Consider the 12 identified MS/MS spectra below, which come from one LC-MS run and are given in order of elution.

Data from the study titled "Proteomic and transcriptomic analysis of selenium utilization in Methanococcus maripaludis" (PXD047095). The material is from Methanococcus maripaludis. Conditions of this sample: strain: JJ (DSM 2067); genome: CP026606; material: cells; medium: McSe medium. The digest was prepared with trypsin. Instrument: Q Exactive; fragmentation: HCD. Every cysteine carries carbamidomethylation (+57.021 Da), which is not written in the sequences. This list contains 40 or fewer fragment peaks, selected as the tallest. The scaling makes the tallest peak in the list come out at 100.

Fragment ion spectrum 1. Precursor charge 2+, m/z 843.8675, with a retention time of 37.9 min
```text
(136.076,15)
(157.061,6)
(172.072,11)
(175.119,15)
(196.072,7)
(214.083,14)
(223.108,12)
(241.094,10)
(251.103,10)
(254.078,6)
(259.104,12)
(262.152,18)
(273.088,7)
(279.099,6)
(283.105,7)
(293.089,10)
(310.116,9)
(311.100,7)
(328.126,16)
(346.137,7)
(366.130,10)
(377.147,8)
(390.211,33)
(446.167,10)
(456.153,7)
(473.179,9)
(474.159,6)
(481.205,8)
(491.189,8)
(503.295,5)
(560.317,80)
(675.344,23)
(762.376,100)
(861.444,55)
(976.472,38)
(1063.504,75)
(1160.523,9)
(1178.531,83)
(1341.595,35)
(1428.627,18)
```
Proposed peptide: GGGSSYDSDVSDGIQSR
Chance of being right: 0.99
Other candidates: none in contention
Mass error: +4.5 ppm; Precursor neutral mass: 1685.720 Da
Fragment matches: 175.12 = y1; 262.15 = y2; 390.21 = y3; 503.30 = y4; 560.32 = y5; 675.34 = y6; 762.38 = y7; 861.44 = y8; 976.47 = y9; 1063.50 = y10; 1178.53 = y11; 1341.60 = y12; 1428.63 = y13; 172.07 = b3; 259.10 = b4; 346.14 = b5; 1160.52 = y11-H2O; 241.09 = b4-H2O; 328.13 = b5-H2O; 491.19 = b6-H2O; 223.11 = int. SY-CO; 251.10 = int. SY; 279.10 = int. YD; 366.13 = int. SYD; 136.08 = Y immonium

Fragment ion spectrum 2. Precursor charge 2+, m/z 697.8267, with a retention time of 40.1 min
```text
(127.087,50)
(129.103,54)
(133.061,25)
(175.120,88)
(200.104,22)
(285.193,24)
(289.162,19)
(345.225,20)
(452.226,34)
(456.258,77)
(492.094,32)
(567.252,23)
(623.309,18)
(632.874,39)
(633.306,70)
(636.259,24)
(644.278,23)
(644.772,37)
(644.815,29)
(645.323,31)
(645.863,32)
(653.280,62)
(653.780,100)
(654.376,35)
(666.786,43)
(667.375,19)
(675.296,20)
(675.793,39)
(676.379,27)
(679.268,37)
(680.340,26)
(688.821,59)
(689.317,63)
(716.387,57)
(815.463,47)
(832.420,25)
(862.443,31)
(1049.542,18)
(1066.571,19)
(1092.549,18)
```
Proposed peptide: EYRDDWIQNR
Chance of being right: 0.90
Other candidates: none in contention
Mass error: +1.0 ppm; Precursor neutral mass: 1393.639 Da
Fragment matches: 175.12 = y1; 289.16 = y2; 716.39 = y5; 633.31 = y9 2+; 679.27 = b5; 688.82 = precursor-H2O 2+; 689.32 = precursor-NH3 2+

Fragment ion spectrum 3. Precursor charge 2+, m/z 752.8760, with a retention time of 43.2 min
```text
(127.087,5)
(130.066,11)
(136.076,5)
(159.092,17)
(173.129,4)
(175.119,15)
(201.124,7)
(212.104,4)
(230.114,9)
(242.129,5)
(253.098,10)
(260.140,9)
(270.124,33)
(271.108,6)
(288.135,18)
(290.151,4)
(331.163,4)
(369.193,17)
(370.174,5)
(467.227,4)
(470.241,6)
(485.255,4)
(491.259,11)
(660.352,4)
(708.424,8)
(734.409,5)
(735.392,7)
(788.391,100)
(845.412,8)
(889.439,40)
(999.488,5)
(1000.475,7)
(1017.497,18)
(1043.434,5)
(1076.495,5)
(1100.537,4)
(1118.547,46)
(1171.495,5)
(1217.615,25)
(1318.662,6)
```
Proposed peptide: WTVTQTPAESTAGR
Chance of being right: 0.99
Other candidates: none in contention
Mass error: +3.8 ppm; Precursor neutral mass: 1503.737 Da
Fragment matches: 175.12 = y1; 491.26 = y5; 788.39 = y8; 889.44 = y9; 1017.50 = y10; 1118.55 = y11; 1217.62 = y12; 1318.66 = y13; 288.14 = b2; 999.49 = y10-H2O; 1000.48 = y10-NH3; 1100.54 = y11-H2O; 270.12 = b2-H2O; 369.19 = b3-H2O; 470.24 = b4-H2O; 260.14 = a2; 173.13 = int. TV-CO; 201.12 = int. TV; 212.10 = int. TQ-H2O; 230.11 = int. TQ; 331.16 = int. TQT; 159.09 = W immonium

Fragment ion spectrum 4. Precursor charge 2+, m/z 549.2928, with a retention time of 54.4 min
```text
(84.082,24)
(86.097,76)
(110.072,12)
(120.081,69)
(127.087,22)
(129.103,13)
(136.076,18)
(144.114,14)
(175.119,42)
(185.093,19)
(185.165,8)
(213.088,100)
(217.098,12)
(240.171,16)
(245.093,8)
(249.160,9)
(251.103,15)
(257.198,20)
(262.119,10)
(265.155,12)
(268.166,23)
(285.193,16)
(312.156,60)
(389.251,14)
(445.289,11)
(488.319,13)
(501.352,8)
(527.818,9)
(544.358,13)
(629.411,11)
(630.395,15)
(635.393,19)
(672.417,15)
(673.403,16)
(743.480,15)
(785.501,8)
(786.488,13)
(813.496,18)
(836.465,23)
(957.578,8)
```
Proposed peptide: FNSNFVITR
Chance of being right: 0.99
Other candidates: none in contention
Mass error: +4.1 ppm; Precursor neutral mass: 1096.571 Da
Fragment matches: 175.12 = y1; 389.25 = y3; 488.32 = y4; 635.39 = y5; 836.47 = y7; 262.12 = b2; 245.09 = b2-NH3; 86.10 = L/I immonium; 120.08 = F immonium

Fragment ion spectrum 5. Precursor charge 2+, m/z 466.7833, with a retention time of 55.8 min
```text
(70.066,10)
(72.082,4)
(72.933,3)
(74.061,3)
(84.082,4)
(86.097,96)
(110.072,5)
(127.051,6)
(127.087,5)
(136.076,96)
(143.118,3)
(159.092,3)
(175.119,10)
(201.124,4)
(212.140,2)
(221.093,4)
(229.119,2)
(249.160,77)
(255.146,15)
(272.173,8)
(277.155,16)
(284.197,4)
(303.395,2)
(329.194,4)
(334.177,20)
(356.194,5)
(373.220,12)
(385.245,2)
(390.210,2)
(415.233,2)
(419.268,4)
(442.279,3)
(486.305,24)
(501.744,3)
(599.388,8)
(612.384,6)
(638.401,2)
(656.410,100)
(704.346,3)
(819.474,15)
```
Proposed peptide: LYGLITPR
Chance of being right: 0.99
Other candidates: none in contention
Mass error: +3.2 ppm; Precursor neutral mass: 931.552 Da
Fragment matches: 175.12 = y1; 272.17 = y2; 373.22 = y3; 486.31 = y4; 599.39 = y5; 656.41 = y6; 819.47 = y7; 277.16 = b2; 334.18 = b3; 255.15 = y2-NH3; 356.19 = y3-NH3; 638.40 = y6-H2O; 249.16 = a2; 221.09 = int. YG; 284.20 = int. GLI; 385.25 = int. GLIT; 70.07 = P immonium; 74.06 = T immonium; 86.10 = L/I immonium; 136.08 = Y immonium

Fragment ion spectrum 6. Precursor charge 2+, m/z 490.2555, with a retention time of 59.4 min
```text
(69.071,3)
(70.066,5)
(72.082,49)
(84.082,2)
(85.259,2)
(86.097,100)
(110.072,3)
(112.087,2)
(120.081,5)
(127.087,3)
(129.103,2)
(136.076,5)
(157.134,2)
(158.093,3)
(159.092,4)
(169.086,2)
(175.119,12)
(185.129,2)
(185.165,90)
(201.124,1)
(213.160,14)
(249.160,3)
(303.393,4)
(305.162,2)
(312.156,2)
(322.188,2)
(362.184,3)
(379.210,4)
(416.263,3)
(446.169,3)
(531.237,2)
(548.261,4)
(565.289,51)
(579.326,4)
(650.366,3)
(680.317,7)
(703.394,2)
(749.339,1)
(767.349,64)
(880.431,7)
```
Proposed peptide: VISDWGFR
Chance of being right: 0.99
Other candidates: none in contention
Mass error: +4.2 ppm; Precursor neutral mass: 978.496 Da
Fragment matches: 175.12 = y1; 322.19 = y2; 379.21 = y3; 565.29 = y4; 680.32 = y5; 767.35 = y6; 880.43 = y7; 213.16 = b2; 158.09 = y1-NH3; 305.16 = y2-NH3; 362.18 = y3-NH3; 548.26 = y4-NH3; 749.34 = y6-H2O; 185.17 = a2; 201.12 = int. IS; 446.17 = int. SDWG; 72.08 = V immonium; 86.10 = L/I immonium; 112.09 = R-NH3 immonium; 120.08 = F immonium; 159.09 = W immonium

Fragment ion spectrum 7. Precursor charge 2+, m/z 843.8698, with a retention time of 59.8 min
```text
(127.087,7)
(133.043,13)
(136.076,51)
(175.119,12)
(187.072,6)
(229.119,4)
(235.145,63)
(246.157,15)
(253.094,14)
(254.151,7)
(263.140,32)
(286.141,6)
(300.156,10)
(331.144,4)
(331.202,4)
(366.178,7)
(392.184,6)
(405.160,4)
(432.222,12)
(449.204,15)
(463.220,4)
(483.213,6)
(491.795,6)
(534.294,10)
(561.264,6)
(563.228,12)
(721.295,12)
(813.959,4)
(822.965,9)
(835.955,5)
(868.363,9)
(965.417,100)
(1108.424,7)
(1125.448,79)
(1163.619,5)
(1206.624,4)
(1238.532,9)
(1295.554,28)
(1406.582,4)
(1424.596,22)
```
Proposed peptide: YVEGICPFCEGEAR
Chance of being right: 0.99
Other candidates: none in contention
Mass error: +4.3 ppm; Precursor neutral mass: 1685.725 Da
Fragment matches: 175.12 = y1; 246.16 = y2; 432.22 = y4; 561.26 = y5; 721.30 = y6; 868.36 = y7; 965.42 = y8; 483.21 = y8 2+; 1125.45 = y9; 563.23 = y9 2+; 1238.53 = y10; 1295.55 = y11; 1424.60 = y12; 263.14 = b2; 392.18 = b3; 449.20 = b4; 1108.42 = y9-NH3; 1406.58 = y12-H2O; 235.15 = a2; 187.07 = int. EG; 229.12 = int. VE; 286.14 = int. VEG; 300.16 = int. EGI; 331.14 = int. GIC; 405.16 = int. CPF; 133.04 = C(cam) immonium; 136.08 = Y immonium

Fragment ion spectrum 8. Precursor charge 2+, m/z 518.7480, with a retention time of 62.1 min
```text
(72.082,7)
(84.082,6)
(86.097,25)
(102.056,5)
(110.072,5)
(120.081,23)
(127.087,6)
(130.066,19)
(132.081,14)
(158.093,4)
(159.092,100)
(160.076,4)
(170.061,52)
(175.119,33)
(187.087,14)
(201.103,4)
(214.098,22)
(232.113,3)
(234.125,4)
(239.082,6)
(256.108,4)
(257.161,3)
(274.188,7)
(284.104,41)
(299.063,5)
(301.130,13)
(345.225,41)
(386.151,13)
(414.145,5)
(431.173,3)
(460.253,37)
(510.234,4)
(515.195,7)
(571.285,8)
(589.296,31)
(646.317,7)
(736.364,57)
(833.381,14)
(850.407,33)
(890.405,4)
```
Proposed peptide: WNFEDAVR
Chance of being right: 0.99
Other candidates: none in contention
Mass error: +3.9 ppm; Precursor neutral mass: 1035.481 Da
Fragment matches: 175.12 = y1; 274.19 = y2; 345.23 = y3; 460.25 = y4; 589.30 = y5; 736.36 = y6; 850.41 = y7; 301.13 = b2; 158.09 = y1-NH3; 257.16 = y2-NH3; 571.29 = y5-H2O; 833.38 = y7-NH3; 284.10 = b2-NH3; 431.17 = b3-NH3; 510.23 = precursor-NH3 2+; 72.08 = V immonium; 102.06 = E immonium; 120.08 = F immonium; 159.09 = W immonium

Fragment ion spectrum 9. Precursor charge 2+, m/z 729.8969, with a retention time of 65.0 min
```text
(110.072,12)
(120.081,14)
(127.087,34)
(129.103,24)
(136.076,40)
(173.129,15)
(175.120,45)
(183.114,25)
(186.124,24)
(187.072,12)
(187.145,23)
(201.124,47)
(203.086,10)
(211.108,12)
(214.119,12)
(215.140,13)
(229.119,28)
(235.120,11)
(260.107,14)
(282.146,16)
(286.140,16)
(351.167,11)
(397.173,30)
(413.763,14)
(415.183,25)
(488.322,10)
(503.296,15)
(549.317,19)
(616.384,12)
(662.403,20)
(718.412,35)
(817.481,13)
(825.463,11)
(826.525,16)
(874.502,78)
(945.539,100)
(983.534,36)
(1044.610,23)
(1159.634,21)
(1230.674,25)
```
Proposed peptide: EVADVAGVTEVTIR
Chance of being right: 0.99
Other candidates: none in contention
Mass error: +4.6 ppm; Precursor neutral mass: 1457.779 Da
Fragment matches: 175.12 = y1; 488.32 = y4; 718.41 = y6; 817.48 = y7; 874.50 = y8; 945.54 = y9; 1044.61 = y10; 1159.63 = y11; 1230.67 = y12; 229.12 = b2; 415.18 = b4; 211.11 = b2-H2O; 282.15 = b3-H2O; 397.17 = b4-H2O; 201.12 = a2; 187.07 = int. AD; 187.15 = int. TI-CO; 215.14 = int. TI; 286.14 = int. VAD

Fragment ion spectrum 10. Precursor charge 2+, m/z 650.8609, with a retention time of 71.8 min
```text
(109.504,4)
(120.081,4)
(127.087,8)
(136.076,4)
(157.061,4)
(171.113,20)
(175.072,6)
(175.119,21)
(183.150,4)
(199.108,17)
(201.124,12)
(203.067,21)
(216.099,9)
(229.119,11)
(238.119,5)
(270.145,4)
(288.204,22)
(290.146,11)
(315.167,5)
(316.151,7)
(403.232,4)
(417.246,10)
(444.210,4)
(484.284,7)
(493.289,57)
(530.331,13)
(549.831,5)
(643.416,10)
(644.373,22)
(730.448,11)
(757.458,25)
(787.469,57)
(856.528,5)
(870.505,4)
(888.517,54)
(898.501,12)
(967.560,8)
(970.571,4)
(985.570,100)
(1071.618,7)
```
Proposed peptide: SDLPTGSLIELR
Chance of being right: 0.99
Other candidates: none in contention
Mass error: +2.9 ppm; Precursor neutral mass: 1299.707 Da
Fragment matches: 175.12 = y1; 288.20 = y2; 417.25 = y3; 530.33 = y4; 643.42 = y5; 730.45 = y6; 787.47 = y7; 888.52 = y8; 985.57 = y9; 493.29 = y9 2+; 549.83 = y10 2+; 203.07 = b2; 316.15 = b3; 870.51 = y8-H2O; 967.56 = y9-H2O; 484.28 = y9-H2O 2+; 175.07 = a2; 171.11 = int. PT-CO; 199.11 = int. PT; 201.12 = int. SL; 229.12 = int. DL

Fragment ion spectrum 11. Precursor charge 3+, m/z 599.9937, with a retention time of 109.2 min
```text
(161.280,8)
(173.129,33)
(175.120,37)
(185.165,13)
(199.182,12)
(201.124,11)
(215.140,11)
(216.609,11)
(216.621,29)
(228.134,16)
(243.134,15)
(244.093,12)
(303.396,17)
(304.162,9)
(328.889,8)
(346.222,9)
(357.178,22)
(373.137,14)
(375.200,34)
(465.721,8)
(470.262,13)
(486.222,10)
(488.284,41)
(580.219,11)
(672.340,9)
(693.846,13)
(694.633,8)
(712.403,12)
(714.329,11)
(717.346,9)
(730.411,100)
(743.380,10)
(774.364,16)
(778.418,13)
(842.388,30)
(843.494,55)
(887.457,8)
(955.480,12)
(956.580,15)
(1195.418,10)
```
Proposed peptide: INEIDEQLIELIAER
Chance of being right: 0.99
Other candidates: none in contention
Mass error: +4.0 ppm; Precursor neutral mass: 1796.959 Da
Fragment matches: 175.12 = y1; 304.16 = y2; 375.20 = y3; 488.28 = y4; 730.41 = y6; 843.49 = y7; 956.58 = y8; 228.13 = b2; 357.18 = b3; 470.26 = b4; 714.33 = b6; 842.39 = b7; 955.48 = b8; 712.40 = y6-H2O; 215.14 = int. EI-CO; 243.13 = int. EI; 244.09 = int. NE; 373.14 = int. DEQ; 486.22 = int. IDEQ

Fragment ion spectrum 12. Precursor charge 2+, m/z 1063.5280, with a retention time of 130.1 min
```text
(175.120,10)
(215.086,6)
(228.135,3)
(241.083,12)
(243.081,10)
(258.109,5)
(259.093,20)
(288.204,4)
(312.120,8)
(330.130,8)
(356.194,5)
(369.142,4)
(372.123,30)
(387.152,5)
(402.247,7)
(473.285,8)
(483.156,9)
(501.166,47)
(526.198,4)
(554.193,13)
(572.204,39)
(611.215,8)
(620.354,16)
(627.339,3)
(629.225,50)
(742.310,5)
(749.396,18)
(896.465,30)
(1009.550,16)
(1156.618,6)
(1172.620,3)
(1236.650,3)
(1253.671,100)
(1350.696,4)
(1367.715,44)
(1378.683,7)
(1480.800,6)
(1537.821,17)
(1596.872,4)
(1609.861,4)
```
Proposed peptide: CVEEAGLNPFLFEFANIR
Chance of being right: 0.99
Other candidates: none in contention
Mass error: +5.3 ppm; Precursor neutral mass: 2125.041 Da
Fragment matches: 175.12 = y1; 288.20 = y2; 402.25 = y3; 473.29 = y4; 620.35 = y5; 749.40 = y6; 896.47 = y7; 1009.55 = y8; 1156.62 = y9; 1253.67 = y10; 627.34 = y10 2+; 1367.72 = y11; 1480.80 = y12; 1537.82 = y13; 1236.65 = y10-NH3; 1350.70 = y11-NH3; 228.14 = int. LN; 241.08 = int. EE-H2O; 258.11 = int. EAG; 259.09 = int. EE; 312.12 = int. EEA-H2O; 330.13 = int. EEA; 356.19 = int. AGLN; 387.15 = int. EEAG